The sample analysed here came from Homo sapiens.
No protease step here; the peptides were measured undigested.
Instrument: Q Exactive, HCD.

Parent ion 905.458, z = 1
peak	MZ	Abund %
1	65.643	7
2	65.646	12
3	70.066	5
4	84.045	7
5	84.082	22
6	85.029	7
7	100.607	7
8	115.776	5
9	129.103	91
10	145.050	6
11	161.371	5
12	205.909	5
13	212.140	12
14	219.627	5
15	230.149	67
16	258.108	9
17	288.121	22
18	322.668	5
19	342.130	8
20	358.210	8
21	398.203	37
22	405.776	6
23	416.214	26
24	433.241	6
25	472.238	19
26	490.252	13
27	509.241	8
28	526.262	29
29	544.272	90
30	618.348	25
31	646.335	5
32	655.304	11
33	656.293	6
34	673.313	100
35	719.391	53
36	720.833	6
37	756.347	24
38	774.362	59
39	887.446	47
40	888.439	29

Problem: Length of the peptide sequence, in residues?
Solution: The peptide is 8 residues long.

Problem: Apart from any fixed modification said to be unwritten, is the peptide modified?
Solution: Nope.

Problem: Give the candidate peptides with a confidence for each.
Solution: GETKQETL [99%]

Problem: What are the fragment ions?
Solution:
m/z 84.045: imm E-H2O
m/z 84.082: imm K-NH3
m/z 212.140: int. TK-H2O
m/z 230.149: int. TK
m/z 258.108: int. QE
m/z 288.121: b3
m/z 358.210: int. TKQ
m/z 398.203: b4-H2O
m/z 416.214: b4
m/z 472.238: y4-H2O
m/z 490.252: y4
m/z 526.262: b5-H2O
m/z 544.272: b5
m/z 618.348: y5
m/z 655.304: b6-H2O
m/z 656.293: b6-NH3
m/z 673.313: b6
m/z 719.391: y6
m/z 756.347: b7-H2O
m/z 774.362: b7
m/z 887.446: parent-H2O
m/z 888.439: parent-NH3